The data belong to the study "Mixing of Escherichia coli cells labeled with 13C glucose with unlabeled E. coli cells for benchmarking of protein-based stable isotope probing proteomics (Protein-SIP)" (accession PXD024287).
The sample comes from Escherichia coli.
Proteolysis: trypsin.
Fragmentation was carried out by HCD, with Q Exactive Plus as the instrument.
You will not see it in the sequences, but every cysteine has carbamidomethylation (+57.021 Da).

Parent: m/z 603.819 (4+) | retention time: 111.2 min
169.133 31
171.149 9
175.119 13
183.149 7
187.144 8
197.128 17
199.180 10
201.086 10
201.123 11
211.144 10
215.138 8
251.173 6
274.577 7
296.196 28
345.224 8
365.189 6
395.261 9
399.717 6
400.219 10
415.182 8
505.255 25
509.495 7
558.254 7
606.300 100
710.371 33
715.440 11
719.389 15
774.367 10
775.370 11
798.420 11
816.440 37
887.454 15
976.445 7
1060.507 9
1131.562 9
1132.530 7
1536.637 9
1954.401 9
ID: LLMEETGIPVVVAEDPLTCVAR (high, 90%)
Modifications: only the fixed ones
Formula: C105H178N26O34S2
Bonds covered: 9 of 21
Protein match: Cell shape-determining protein MreB (mreB, P0A9X4)
Neutral mass: 2411.247 Da
Fragment ions: 169.13 = int. PV-CO | 175.12 = y1 | 183.15 = int. IP-CO | 187.14 = int. LT-CO | 197.13 = int. PV | 199.18 = a2 | 201.09 = int. AE | 211.14 = int. IP | 215.14 = int. LT | 296.20 = int. PVV | 345.22 = y3 | 399.72 = y7-H2O(2+) | 415.18 = int. VAED | 505.26 = y4 | 606.30 = y5 | 719.39 = y6 | 774.37 = b7 | 798.42 = y7-H2O | 816.44 = y7 | 887.45 = b8 | 1060.51 = y9